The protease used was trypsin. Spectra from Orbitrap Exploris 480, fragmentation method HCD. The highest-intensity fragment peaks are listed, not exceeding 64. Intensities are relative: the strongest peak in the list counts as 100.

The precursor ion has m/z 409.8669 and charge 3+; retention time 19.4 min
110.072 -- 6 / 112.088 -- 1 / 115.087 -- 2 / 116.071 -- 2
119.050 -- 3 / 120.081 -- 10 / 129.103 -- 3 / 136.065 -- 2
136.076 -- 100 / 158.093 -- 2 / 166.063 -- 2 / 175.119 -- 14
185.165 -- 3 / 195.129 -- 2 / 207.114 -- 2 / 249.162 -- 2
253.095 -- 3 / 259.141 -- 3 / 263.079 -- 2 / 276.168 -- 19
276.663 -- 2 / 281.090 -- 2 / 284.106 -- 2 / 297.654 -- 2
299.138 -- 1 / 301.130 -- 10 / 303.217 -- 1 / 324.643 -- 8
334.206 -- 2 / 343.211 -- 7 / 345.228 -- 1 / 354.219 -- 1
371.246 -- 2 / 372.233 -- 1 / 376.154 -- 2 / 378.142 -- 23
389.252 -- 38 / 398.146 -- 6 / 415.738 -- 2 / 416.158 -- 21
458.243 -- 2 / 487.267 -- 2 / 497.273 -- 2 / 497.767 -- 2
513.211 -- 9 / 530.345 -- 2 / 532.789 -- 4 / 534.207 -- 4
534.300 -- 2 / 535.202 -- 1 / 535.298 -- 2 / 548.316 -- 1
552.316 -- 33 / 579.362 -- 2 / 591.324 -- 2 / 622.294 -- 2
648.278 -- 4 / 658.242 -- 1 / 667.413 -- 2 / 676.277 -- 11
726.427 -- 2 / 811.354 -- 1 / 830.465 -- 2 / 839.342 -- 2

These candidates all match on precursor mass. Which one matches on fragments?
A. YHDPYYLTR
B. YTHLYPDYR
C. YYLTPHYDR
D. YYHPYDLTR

A, namely YHDPYYLTR.

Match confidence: 0.99
Fragment ions: Imm-Y 136.076; y3 389.252; y4 552.316; b3 416.158; y2 276.168; y1 175.119; b5 676.277; b2 301.130; b4 513.211; b3-H2O 398.146; Imm-H 110.072; a5 648.278; internal HD 253.095; y2-NH3 259.141; y1-NH3 158.093; b6 839.342; y3++ 195.129; y3-H2O 371.246; y4-H2O 534.300; internal DPY 376.154; y4++ 276.663; Imm-R-NH3 112.088